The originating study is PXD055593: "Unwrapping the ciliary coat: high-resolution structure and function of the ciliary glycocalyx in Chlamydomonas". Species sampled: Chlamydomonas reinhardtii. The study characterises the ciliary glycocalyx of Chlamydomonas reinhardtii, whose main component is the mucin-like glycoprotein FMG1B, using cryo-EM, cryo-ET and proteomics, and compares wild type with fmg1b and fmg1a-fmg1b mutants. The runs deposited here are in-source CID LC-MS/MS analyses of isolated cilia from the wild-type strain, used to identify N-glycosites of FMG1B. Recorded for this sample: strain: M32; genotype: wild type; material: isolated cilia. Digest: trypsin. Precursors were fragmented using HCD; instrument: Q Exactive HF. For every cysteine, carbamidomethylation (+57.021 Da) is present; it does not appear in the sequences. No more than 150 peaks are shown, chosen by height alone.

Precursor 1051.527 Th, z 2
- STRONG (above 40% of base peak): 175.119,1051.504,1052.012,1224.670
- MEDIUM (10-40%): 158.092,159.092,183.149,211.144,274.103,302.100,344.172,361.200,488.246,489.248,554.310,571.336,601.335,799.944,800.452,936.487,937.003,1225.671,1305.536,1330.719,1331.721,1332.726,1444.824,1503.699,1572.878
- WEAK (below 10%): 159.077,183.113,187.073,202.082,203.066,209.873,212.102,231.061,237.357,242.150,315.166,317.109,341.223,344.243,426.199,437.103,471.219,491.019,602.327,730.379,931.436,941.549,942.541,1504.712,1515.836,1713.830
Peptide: DDASDAFRPGEGSLLPLWR
Chance of being right: 99%
Modifications: none
Explained intensity: 50%
Cleavages seen: 9 of 18
Neutral mass: 2101.039 Da
Specificity: one end was not made by the enzyme
Order taken from the database: S4-D5, A6-R8, P9-E11, G12-S13, P16-L17
Assigned peaks: y1-NH3 158.092, int AS 159.077, immonium W 159.092, y1 175.119, int LP-CO 183.149, int DA 187.073, a2 203.066, int LP 211.144, b2 231.061, a3 274.103, b3 302.100, y2-NH3 344.172, y2 361.200, y4-NH3 554.310, y4 571.336, y14++ 799.944, y14++ isotope 800.452, y17++ 936.487, y8 941.549, y11 1224.670, y11 isotope 1225.671, b13 1305.536